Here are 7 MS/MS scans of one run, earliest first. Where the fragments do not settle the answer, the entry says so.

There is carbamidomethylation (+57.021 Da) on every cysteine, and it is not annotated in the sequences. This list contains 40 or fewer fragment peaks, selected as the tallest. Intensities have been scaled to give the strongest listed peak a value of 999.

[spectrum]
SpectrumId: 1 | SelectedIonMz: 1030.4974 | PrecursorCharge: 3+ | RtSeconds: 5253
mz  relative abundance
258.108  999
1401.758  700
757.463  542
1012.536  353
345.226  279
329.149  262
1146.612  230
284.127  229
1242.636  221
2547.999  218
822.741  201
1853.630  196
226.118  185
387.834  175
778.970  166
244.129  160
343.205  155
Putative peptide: ADAALEDADVDDDKDKPASAGSAATVATLER at M+1 [60%]
Observed mass: 3088.470 Da (M+1 peak)
Fragment assignments:
244.129  int DK
258.108  b3
329.149  b4
1146.612  y12
1401.758  y15

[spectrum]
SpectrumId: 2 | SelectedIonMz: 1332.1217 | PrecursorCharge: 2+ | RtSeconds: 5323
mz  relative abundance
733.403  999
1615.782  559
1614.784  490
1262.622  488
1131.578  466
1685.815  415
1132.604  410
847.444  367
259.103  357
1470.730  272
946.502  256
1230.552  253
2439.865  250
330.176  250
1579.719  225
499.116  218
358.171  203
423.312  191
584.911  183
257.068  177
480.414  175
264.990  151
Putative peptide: SGNVSTSSEQAGSHAMGQVNPNAYLR at M+1 [85%]
Mods: none; Calculated mass: 2661.2201 Da; Cleavages seen: 10 of 25; Protein: Uncharacterized protein (CHLRE_12g531800v5, A8IVW2); Species: Chlamydomonas reinhardtii; Observed mass: 2662.229 Da (M+1 peak)
Fragment assignments:
259.103  b3
330.176  a4
358.171  b4
733.403  y6
847.444  y7
946.502  y8
1131.578  y10
1262.622  y11
1470.730  y13
1614.784  y15
1615.782  y15 13C
1685.815  y16

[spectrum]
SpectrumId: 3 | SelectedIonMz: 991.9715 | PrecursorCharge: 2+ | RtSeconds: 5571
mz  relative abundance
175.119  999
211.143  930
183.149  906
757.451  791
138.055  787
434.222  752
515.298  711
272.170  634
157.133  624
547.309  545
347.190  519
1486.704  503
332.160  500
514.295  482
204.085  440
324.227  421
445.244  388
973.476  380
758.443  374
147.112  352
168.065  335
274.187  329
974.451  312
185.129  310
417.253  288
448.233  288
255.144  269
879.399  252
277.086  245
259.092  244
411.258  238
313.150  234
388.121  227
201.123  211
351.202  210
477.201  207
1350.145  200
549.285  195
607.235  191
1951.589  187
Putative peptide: AIEEEM[+15.9949]LSALSDQTTAEK at M+1 [85%]
Mods: oxidation on M6; Calculated mass: 1980.9198 Da; Cleavages seen: 6 of 17; Observed mass: 1981.928 Da (M+1 peak)
Fragment assignments:
147.112  y1
157.133  a2
185.129  b2
347.190  y3
448.233  y4
549.285  y5
879.399  y8

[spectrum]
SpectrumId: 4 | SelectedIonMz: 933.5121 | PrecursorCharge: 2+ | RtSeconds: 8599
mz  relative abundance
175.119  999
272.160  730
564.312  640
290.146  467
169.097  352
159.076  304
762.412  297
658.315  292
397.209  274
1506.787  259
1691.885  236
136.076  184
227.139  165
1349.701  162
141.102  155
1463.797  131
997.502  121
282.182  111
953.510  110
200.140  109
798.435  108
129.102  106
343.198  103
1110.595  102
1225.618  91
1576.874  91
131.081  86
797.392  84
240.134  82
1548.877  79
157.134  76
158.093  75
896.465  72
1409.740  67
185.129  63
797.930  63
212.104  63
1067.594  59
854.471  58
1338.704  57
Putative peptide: SALAPALDLTVRPAAEDR [90%]
Mods: none; Calculated mass: 1865.0007 Da; Cleavages seen: 7 of 17; Protein: AAA+ ATPase domain-containing protein (CHLRE_17g747247v5, A0A2K3CS49); Species: Chlamydomonas reinhardtii; Observed mass: 1865.010 Da
Fragment assignments:
131.081  a2
141.102  int AP-CO
157.134  int AL-CO
158.093  y1-NH3
159.076  b2
169.097  int AP
175.119  y1
185.129  int AL
240.134  int APA
272.160  b3
282.182  int LAP
290.146  y2
343.198  b4
397.209  int PALD
564.312  y10++
658.315  y6
762.412  y14++
797.392  y7-NH3
797.930  y15++
798.435  y15++ 13C
854.471  y16++
896.465  y8-NH3
997.502  y9-NH3
1110.595  y10-NH3
1225.618  y11-NH3
1338.704  y12-NH3
1409.740  y13-NH3
1506.787  y14-NH3
1548.877  a16
1576.874  b16
1691.885  b17

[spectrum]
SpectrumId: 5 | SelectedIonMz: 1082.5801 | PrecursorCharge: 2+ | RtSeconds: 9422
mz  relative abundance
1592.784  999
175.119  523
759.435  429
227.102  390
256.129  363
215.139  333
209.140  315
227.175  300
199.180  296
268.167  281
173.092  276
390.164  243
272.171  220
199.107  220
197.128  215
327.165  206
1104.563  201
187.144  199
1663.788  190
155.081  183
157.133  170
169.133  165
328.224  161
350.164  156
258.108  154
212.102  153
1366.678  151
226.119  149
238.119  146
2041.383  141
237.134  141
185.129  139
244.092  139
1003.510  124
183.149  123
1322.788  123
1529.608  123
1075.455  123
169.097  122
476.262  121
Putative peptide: LLTATAPEYVTEDLAGLTER at M+1 [90%]
Mods: none; Calculated mass: 2162.1107 Da; Cleavages seen: 8 of 19; Protein: Uncharacterized protein (CHLRE_11g475600v5, A0A2K3D8B9); Species: Chlamydomonas reinhardtii; Observed mass: 2163.146 Da (M+1 peak)
Fragment assignments:
175.119  y1
199.180  a2
227.175  b2
328.224  b3
390.164  int PEY
759.435  y7
1003.510  y9
1104.563  y10
1366.678  y12
1592.784  y14

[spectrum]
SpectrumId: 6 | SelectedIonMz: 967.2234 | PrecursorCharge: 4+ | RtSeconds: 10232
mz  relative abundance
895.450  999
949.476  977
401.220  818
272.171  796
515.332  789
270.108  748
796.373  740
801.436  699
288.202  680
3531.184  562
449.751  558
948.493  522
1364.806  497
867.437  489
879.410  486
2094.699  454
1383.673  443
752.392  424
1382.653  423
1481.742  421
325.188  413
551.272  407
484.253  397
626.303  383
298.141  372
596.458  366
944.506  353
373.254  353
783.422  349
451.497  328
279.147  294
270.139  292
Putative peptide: VHVHTINPLALSNDELYGCFEAATHEWQDGVLAR at M+3 [40%] / VHVHTINPLALSN[+0.9840]DELYGCFEAATHEWQDGVLAR at M+2 [20%]
Observed mass: 3864.864 Da (M+3 peak)
Fragment assignments, taking the likeliest candidate:
325.188  int INP
401.220  b7++
449.751  b8++
515.332  y5
783.422  b7-H2O
801.436  b7
944.506  y8

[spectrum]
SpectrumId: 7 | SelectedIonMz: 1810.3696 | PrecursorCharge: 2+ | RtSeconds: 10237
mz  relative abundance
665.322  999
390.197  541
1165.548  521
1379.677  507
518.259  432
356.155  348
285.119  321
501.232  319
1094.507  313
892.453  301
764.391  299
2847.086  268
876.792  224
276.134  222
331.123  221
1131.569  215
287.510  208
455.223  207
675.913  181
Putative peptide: GSGTVALSASGACSLSSSGSTTLTVTLASDQVFQAGDK at M+1 [60%]
Observed mass: 3618.725 Da (M+1 peak)
Fragment assignments:
276.134  int FQ
285.119  b4-H2O
331.123  int SDQ
390.197  y4
455.223  b6-H2O
501.232  y5-NH3
518.259  y5
665.322  y6
764.391  y7
892.453  y8
1094.507  y10
1165.548  y11
1379.677  y13

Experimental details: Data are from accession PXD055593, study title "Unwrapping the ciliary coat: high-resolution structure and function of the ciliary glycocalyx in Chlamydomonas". The sample was prepared from Chlamydomonas reinhardtii. Digestion: trypsin. Mass spectrometer Q Exactive HF, fragmentation HCD.